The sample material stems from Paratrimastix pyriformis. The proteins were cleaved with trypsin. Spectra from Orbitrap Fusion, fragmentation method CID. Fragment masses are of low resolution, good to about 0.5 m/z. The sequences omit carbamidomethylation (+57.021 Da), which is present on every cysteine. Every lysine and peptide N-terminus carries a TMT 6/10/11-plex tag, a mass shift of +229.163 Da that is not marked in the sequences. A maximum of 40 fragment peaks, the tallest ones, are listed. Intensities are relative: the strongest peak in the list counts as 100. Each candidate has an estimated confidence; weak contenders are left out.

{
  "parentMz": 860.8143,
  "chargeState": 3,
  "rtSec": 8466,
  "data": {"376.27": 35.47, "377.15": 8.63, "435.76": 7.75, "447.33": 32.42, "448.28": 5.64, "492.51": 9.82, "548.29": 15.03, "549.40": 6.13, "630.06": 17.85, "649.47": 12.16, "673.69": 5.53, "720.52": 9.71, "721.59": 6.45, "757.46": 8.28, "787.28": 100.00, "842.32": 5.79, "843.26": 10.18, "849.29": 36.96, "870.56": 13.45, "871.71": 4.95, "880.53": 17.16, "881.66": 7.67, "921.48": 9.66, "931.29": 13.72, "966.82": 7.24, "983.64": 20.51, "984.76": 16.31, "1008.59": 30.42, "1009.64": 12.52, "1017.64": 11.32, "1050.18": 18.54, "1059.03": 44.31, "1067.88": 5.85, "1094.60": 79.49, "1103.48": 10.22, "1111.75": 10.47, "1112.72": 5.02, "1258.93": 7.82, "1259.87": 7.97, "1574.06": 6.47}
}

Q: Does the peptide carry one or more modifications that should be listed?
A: No reportable modification.

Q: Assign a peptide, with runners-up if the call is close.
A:
* SAGLQALIQFSNIQCATTAK, 99%

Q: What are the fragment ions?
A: 787.28 = b13++, 376.27 = y1, 447.33 = y2, 1008.59 = y7, 983.64 = b8, 630.06 = b10++, 880.53 = y6, 984.76 = b8 isotope, 548.29 = y3, 931.29 = b15++, 870.56 = b7, 1009.64 = y7 isotope, 649.47 = y4, 1111.75 = b9, 1103.48 = b19++, 492.51 = b8++, 720.52 = y5, 377.15 = y1 isotope, 757.46 = b6, 1258.93 = b10, 435.76 = b7++, 881.66 = y6 isotope, 966.82 = b16++, 549.40 = y3 isotope, 1067.88 = b18++, 448.28 = y2 isotope, 673.69 = b11++, 1112.72 = b9 isotope, 871.71 = b7 isotope